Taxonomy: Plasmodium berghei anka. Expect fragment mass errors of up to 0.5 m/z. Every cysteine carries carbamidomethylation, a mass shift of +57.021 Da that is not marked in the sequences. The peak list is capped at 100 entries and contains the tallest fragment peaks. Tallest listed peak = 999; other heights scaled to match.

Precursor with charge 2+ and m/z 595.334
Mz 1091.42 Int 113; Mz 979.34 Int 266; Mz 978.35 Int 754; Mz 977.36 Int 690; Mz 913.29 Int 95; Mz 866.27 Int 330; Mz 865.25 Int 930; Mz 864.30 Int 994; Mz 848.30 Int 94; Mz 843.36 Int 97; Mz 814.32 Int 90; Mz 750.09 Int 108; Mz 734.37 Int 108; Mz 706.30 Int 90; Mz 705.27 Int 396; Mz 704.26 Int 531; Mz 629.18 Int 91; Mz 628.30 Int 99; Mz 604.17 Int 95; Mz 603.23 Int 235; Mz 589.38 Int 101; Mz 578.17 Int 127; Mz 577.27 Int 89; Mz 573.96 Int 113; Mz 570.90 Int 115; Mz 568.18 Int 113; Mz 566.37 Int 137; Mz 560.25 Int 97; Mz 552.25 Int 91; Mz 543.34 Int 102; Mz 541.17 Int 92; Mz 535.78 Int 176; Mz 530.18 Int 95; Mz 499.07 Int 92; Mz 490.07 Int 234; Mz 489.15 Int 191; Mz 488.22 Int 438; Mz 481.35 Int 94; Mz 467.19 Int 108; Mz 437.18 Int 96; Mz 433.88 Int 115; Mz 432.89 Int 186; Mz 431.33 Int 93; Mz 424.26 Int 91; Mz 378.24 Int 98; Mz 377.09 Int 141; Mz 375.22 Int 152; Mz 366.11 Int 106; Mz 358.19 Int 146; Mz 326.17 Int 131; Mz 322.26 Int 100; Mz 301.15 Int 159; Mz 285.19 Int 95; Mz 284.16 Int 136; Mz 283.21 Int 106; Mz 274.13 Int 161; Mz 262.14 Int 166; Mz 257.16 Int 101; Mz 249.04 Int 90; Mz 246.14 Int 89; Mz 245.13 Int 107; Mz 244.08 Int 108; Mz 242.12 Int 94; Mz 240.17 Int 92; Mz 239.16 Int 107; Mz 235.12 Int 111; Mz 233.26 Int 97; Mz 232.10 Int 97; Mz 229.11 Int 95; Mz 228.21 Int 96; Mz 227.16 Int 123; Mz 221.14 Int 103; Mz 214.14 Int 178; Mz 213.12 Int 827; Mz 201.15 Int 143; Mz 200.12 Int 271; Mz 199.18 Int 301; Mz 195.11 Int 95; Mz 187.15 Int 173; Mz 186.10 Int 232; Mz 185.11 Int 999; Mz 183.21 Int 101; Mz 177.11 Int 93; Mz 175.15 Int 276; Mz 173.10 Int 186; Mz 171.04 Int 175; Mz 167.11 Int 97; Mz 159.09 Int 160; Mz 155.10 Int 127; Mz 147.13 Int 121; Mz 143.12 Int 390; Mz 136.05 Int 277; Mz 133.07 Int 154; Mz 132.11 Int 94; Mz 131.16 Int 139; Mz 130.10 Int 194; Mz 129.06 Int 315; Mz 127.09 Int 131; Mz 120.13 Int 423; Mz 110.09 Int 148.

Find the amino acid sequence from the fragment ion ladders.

The precursor sits at m/z 595.334 with charge 2+, so the neutral mass is 1188.653 Da.

Stepping through the y ions from the C-terminus, beginning from water plus a proton (19.018):
y1 175.15: +156.13 = R
y2 262.14: +86.99 = S
y3 375.22: +113.08 = L/I
y4 488.22: +113.00 = L/I
y5 603.23: +115.01 = D
y6 704.26: +101.03 = T
y7 864.30: +160.04 = C(+57.02)
y8 977.36: +113.06 = L/I
How far from the last y ion to MH+? 212.30 = a gap that may be D + P, or L/I + V (this step gives no order)

b ions in order from the N-terminus, measured from a proton (1.007):
b2 213.12: +212.11 = a gap that may be D + P, or L/I + V (this step gives no order)
b3 326.17: +113.05 = L/I

Reading, N- to C-terminus: <gap 212.11>LCTDLLSR (unresolved stretches are given as masses). Leu and Ile weigh the same, so both are written L.

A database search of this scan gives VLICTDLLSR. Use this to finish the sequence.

VL accounts for the 212.11 gap (calc. 212.152).
The whole peptide comes to 1188.654 Da, against 1188.653 measured.

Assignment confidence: confident, 99%
Peak labels:
m/z 175.15: y_1
m/z 262.14: y_2
m/z 375.22: y_3
m/z 488.22: y_4
m/z 603.23: y_5
m/z 704.26: y_6
m/z 864.30: y_7
m/z 977.36: y_8
m/z 213.12: b_2
m/z 326.17: b_3
m/z 244.08: y_2-H2O
m/z 195.11: b_2-H2O
m/z 185.11: a_2
m/z 489.15: y_4 iso1
m/z 604.17: y_5 iso1